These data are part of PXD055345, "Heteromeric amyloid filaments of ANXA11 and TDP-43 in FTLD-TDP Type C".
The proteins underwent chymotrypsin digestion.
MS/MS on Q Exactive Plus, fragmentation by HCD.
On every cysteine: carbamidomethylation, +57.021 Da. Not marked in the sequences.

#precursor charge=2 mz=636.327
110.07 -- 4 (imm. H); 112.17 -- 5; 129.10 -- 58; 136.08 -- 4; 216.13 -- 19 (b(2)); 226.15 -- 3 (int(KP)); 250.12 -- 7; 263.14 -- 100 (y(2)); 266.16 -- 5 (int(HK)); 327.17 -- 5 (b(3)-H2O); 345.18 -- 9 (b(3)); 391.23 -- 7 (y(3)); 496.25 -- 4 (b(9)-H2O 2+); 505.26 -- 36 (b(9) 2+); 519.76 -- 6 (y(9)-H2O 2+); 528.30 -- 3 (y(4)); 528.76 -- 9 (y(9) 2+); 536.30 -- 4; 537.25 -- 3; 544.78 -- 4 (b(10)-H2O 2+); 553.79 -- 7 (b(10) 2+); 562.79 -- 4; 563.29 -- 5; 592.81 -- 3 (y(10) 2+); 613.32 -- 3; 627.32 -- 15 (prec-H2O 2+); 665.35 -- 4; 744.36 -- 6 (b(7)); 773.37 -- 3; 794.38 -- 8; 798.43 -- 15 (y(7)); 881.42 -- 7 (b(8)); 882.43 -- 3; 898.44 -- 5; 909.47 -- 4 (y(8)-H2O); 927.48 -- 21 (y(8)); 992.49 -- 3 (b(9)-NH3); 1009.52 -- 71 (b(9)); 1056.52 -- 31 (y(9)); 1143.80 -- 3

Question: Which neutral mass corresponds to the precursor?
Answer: That works out to 1270.639 Da: (m/z − 1.00728) × 2.

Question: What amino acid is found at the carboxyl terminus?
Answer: The residue is phenylalanine (F).

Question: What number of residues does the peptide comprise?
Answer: 11 residues long.

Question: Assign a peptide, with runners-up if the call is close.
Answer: SKEEGGRHKPF 0.99